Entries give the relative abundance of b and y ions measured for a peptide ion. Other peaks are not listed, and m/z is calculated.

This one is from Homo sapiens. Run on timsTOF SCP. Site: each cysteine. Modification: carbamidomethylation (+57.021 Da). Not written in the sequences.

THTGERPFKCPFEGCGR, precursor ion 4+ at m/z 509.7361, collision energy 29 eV
232.140 397 y(2)
239.114 352 b(2)
340.162 333 b(3)
390.193 474 b(7)++
392.171 461 y(3)
397.183 147 b(4)
411.682 340 y(7)++
449.193 999 y(4)
491.697 679 y(8)++
527.775 365 b(9)++
578.235 788 y(5)
607.790 461 b(10)++
682.327 314 b(6)
725.304 756 y(6)
822.356 359 y(7)
899.412 199 y(15)++

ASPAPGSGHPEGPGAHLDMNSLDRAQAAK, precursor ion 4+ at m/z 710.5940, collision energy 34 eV
218.150 666 y(2)
327.166 956 b(4)
417.246 709 y(4)
481.241 505 b(6)
602.809 741 y(11)++
625.294 677 b(8)
644.384 806 y(6)
660.322 698 y(12)++
704.324 462 b(16)++
716.864 430 y(13)++
762.353 419 b(9)
785.394 924 y(14)++
859.406 247 b(10)
872.495 473 y(8)
959.527 387 y(9)
1039.508 999 y(20)++
1040.979 666 b(22)++
1073.570 354 y(10)
1098.492 107 b(23)++
1108.037 591 y(21)++

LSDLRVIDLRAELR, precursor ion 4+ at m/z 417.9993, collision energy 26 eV
288.203 312 y(2)
293.171 389 b(5)++
316.150 125 b(3)
322.696 274 y(5)++
379.238 999 y(6)++
436.751 211 y(7)++
488.283 298 y(4)
585.336 226 b(5)
644.384 259 y(5)
684.404 255 b(6)

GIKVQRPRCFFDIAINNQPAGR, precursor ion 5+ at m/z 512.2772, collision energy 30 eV
303.178 780 y(3)
398.276 657 b(4)
400.230 999 y(4)
528.289 493 y(5)
752.896 534 b(12)++
809.438 807 b(13)++
844.956 890 b(14)++

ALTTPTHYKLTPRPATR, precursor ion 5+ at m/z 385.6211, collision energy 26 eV
349.209 897 y(6)++
456.275 979 y(8)++
520.322 999 y(9)++
601.854 785 y(10)++
697.410 306 y(6)
720.907 459 y(12)++
911.542 92 y(8)

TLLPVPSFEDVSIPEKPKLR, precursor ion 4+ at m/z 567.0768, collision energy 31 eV
215.139 595 b(2)
288.203 636 y(2)
321.227 503 y(5)++
328.223 561 b(3)
434.274 999 y(7)++
513.351 347 y(4)
524.344 380 b(5)
641.380 669 y(11)++
641.446 388 y(5)
705.901 586 y(12)++
770.488 215 y(6)
779.435 520 y(13)++
867.541 330 y(7)

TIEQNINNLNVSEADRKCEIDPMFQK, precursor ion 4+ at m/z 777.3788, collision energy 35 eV
325.670 747 y(5)++
344.182 515 b(3)
422.240 589 y(3)
472.240 999 b(4)
553.280 725 y(4)
586.283 694 b(5)
650.333 673 y(5)
699.367 494 b(6)
765.360 463 y(6)
783.874 778 y(12)++
813.410 105 b(7)
878.444 368 y(7)
883.914 652 y(14)++
906.448 410 b(16)++
927.430 799 y(15)++
927.453 725 b(8)
1033.985 641 y(17)++
1090.527 599 y(18)++
1154.580 494 b(10)

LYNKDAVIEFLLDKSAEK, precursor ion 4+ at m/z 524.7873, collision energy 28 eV
452.261 895 y(8)++
519.293 531 b(4)
525.795 853 y(9)++
562.320 94 y(5)
590.316 500 y(10)++
634.320 593 b(5)
646.858 635 y(11)++
677.346 489 y(6)
696.393 999 y(12)++
705.357 583 b(6)
789.425 104 y(14)++
790.430 520 y(7)
804.425 572 b(7)
903.515 229 y(8)

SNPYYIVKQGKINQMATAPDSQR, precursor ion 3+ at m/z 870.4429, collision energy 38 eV
202.082 631 b(2)
299.135 697 b(3)
390.210 513 y(3)
462.198 762 b(4)
602.289 999 y(5)
625.262 657 b(5)
673.326 710 y(6)
696.388 592 b(12)++
730.370 736 y(13)++
758.880 486 y(14)++
774.374 868 y(7)
817.438 855 b(14)++
822.910 644 y(15)++
837.414 460 b(7)
845.411 959 y(8)
969.001 670 b(17)++
976.452 486 y(9)
1218.553 276 y(11)

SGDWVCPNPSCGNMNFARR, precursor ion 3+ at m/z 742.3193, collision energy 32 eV
260.088 117 b(3)
331.220 18 y(2)
446.167 162 b(4)
454.730 48 y(7)++
483.240 75 y(8)++
545.235 296 b(5)
549.326 23 y(4)
563.256 41 y(9)++
606.772 32 y(10)++
655.298 191 y(11)++
663.369 43 y(5)
705.266 68 b(6)
712.320 78 y(12)++
760.846 999 y(13)++
794.409 52 y(6)
802.319 67 b(7)
840.861 388 y(14)++
890.395 196 y(15)++
916.362 35 b(8)
983.435 65 y(16)++
1013.415 37 b(9)
1040.949 51 y(17)++
1069.459 65 y(18)++
1125.504 17 y(9)
1309.589 21 y(11)

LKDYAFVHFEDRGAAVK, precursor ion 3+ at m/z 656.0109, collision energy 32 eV
357.213 561 b(3)
496.762 999 y(9)++
591.314 342 b(5)
601.378 517 y(6)
614.825 535 y(11)++
688.359 561 y(12)++
805.410 473 y(14)++
845.448 237 y(8)
862.923 403 y(15)++
992.516 587 y(9)
1129.575 526 y(10)